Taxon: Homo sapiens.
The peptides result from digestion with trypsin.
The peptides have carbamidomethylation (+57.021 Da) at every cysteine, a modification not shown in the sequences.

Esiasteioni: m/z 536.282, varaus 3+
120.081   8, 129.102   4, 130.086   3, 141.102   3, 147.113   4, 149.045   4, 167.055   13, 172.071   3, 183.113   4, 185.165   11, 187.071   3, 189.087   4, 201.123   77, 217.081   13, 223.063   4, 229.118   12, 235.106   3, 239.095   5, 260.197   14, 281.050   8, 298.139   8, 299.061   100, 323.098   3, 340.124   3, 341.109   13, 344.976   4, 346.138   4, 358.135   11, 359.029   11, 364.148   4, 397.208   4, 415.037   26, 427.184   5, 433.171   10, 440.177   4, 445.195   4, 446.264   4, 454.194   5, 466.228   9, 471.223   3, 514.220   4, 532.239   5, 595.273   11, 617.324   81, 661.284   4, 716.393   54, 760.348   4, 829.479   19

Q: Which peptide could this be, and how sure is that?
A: DLSEFSVIVGNGEIK
Match probability: 99%

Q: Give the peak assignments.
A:
- y6, 617.324
- a2, 201.123
- y7, 716.393
- y8, 829.479
- y2, 260.197
- int(SE), 217.081
- b2, 229.118
- int(GNGE), 358.135
- F immonium, 120.081
- b3-18, 298.139
- b4-18, 427.184
- int(SEF-18), 346.138
- int(SEF), 364.148
- b4, 445.195
- int(SE-28), 189.087
- b7-18, 760.348
- y1, 147.113
- y4, 446.264
- y1-18, 129.102
- b6-18, 661.284
- y1-17, 130.086
- int(GE), 187.071
- int(GN), 172.071
- int(FS), 235.106

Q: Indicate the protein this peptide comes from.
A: Kinesin heavy chain isoform 5A (KIF5A, Q12840), residues 557 to 571.

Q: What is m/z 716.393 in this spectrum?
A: The peak at m/z 716.393 belongs to y7, i.e. the last 7 residues (VGNGEIK), charge 1+.